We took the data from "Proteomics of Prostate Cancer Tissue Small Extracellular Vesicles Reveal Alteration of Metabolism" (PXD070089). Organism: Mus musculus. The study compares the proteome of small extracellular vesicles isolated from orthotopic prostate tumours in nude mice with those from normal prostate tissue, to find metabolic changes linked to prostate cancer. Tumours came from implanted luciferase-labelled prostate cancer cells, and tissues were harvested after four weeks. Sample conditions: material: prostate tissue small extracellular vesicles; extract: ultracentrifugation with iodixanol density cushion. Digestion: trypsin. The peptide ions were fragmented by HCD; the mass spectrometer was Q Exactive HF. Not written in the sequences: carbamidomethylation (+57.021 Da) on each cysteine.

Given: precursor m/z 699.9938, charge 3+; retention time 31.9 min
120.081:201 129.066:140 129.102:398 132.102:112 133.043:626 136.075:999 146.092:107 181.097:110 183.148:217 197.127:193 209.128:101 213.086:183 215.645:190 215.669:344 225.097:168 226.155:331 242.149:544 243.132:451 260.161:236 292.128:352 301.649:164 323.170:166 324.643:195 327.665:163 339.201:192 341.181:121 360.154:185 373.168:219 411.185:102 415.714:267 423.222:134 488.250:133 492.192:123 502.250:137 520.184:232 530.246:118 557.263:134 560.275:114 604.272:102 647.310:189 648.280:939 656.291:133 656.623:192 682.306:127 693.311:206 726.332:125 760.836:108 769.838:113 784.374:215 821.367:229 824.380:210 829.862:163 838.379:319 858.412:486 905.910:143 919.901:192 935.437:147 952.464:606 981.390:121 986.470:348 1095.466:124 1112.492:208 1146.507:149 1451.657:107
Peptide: KPDFCPLQCPAHSHYQL
Conf.: high
PTMs: only the fixed ones
Elemental formula: C93H136N26O26S2
Measured neutral mass: 2096.960 Da
Order not fixed by the main ion series: K1-P2, P10-A11
Peak identities:
m/z 132.10: y1
m/z 260.16: y2
m/z 423.22: y3
m/z 560.28: y4
m/z 647.31: y5
m/z 784.37: y6
m/z 952.46: y8
m/z 1112.49: y9
m/z 226.16: b2
m/z 341.18: b3
m/z 488.25: b4
m/z 648.28: b5
m/z 324.64: b5++
m/z 373.17: b6++
m/z 858.41: b7
m/z 986.47: b8
m/z 1146.51: b9
m/z 1451.66: b12
m/z 726.33: b12++
m/z 769.84: b13++
m/z 838.38: b14++
m/z 919.90: b15++
m/z 242.15: y2-H2O
m/z 243.13: y2-NH3
m/z 935.44: y8-NH3
m/z 1095.47: y9-NH3
m/z 209.13: b2-NH3
m/z 323.17: b3-H2O
m/z 760.84: b13-H2O++
m/z 829.86: b14-NH3++
m/z 213.09: PD internal
m/z 225.10: HS internal
m/z 292.13: YQ internal
m/z 339.20: PLQ internal
m/z 360.15: PDF internal
m/z 520.18: PDFC internal
m/z 530.25: PAHSH internal
m/z 693.31: PAHSHY internal
m/z 120.08: immonium F
m/z 133.04: immonium C(cam)
m/z 136.08: immonium Y